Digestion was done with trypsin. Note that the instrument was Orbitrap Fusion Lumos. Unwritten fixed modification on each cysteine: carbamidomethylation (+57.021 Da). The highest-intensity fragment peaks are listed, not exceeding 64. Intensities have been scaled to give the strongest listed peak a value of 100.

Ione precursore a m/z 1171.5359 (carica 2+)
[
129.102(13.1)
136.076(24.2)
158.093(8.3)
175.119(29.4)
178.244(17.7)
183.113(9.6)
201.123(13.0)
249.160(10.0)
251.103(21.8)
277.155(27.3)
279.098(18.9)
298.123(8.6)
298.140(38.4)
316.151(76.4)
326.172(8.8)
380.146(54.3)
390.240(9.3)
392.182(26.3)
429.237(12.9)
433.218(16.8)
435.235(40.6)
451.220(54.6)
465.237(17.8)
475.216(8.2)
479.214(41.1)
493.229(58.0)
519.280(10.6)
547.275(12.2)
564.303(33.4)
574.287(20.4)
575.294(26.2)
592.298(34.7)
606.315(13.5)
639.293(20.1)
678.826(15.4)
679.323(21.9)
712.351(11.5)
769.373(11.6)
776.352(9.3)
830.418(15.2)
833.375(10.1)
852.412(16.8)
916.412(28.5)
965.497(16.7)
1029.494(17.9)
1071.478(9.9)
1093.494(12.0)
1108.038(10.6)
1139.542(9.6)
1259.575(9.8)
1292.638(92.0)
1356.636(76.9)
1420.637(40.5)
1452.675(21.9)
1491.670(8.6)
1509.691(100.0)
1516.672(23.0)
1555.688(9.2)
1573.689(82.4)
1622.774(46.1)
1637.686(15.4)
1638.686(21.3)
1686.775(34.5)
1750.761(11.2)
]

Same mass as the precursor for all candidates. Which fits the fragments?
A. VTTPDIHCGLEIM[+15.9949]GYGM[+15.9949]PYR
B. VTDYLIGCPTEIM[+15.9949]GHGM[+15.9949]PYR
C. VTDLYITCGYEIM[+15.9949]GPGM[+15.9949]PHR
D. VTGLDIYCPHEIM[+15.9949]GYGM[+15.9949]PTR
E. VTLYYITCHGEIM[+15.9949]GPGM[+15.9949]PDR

B = VTDYLIGCPTEIM[+15.9949]GHGM[+15.9949]PYR. Matching the b and y ions to the spectrum gives 5 for A, 15 for B, 8 for C, 4 for D and 3 for E.

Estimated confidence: confident, 99%
Fragment assignments:
136.076 → immonium Y
158.093 → y1-NH3
175.119 → y1
183.113 → b2-H2O
201.123 → b2
298.140 → b3-H2O
316.151 → b3
380.146 → internal-TDY
390.240 → internal-YLI
392.182 → internal-DYL
435.235 → y3
451.220 → a4
479.214 → b4
493.229 → internal-TDYL
564.303 → a5
574.287 → b5-H2O
575.294 → y5-CH4SO
592.298 → b5
639.293 → y5
712.351 → y6-CH4SO
769.373 → y7-CH4SO
776.352 → y6
833.375 → y7
916.412 → y8-CH4SO
1029.494 → y9-CH4SO
1071.478 → y18^2
1093.494 → y9
1139.542 → parent-CH4SO^2
1356.636 → y12-CH4SO
1420.637 → y12
1509.691 → b13
1516.672 → y13-CH4SO
1573.689 → y14-CH4SO
1637.686 → y14
1638.686 → y14+i
1686.775 → y15-CH4SO
1750.761 → y15